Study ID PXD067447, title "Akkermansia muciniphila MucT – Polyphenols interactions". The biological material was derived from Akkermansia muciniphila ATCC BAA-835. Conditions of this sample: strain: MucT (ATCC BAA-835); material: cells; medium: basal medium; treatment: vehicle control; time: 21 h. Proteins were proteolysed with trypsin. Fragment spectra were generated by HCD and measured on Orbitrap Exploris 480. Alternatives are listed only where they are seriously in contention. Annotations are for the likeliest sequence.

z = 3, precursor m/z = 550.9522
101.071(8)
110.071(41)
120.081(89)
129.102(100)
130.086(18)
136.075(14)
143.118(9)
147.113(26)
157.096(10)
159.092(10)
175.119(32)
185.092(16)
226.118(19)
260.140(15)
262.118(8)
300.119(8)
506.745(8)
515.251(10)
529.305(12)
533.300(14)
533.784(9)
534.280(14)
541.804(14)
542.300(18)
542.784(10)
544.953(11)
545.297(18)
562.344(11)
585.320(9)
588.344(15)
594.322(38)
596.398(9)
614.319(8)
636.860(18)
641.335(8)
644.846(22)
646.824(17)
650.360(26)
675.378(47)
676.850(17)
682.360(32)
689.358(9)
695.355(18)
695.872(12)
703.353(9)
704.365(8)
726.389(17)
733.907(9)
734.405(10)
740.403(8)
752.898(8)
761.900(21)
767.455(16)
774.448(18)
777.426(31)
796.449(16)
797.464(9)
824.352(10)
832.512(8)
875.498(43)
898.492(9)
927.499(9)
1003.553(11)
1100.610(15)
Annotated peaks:
y_1 +R 175.119
y_5 588.344
y_6 +S 675.378
y_7 +V 774.448
y_8 +T 875.498
y_9 +Q 1003.553
y_10 +P 1100.610
y_11(2+) +S 594.322
y_12(2+) +T 644.846
b_3 +GGF 262.118
y_10-H2O(2+) 541.804
y_11-H2O(2+) 585.320
prec-H2O(3+) 544.953
immonium Q 101.071
immonium F 120.081
y_10-H2O(2+) M+1 542.300
Proposed peptides:
* GGFTTSPQTVSGVKER (prob. 0.99)
Modified residues: none; Chemical formula: C70H115N21O25; Monoisotopic mass: 1649.8373 Da; Intensity explained: 34%; Protein's organism: Akkermansia muciniphila; Residues the ladder does not order: G1-F3, G12-E15